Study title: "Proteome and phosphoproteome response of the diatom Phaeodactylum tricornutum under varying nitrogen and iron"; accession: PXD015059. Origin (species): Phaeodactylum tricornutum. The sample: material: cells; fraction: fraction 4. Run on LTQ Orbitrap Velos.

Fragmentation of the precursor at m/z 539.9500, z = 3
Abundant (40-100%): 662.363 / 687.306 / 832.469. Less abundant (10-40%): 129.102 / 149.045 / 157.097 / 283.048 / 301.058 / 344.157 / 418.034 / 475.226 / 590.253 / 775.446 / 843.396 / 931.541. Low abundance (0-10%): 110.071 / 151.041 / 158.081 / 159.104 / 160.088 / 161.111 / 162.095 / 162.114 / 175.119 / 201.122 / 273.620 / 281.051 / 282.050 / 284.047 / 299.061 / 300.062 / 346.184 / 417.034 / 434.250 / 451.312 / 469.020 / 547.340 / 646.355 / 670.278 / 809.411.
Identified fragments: [(129.102, "int(GV-CO)"), (157.097, "int(GV)"), (175.119, "y1"), (344.157, "y6(2+)"), (346.184, "y3"), (475.226, "y4"), (547.340, "b2"), (590.253, "y5"), (662.363, "b3"), (670.278, "y6-NH3"), (687.306, "y6"), (775.446, "b4"), (832.469, "b5"), (843.396, "y8"), (931.541, "b6")]
Possible identities:
1. [iTRAQ8plex]-EIDIGVPDENGR | secure, 99%
Formula: C61[13C]7H112N19[15N]O25 | Monoisotopic mass: 1616.8313 Da | Mass error: -1.9 ppm | Intensity explained: 65% | Neutral mass: 1616.828 Da | Order not shown by the fragments: E1-I2, N10-G11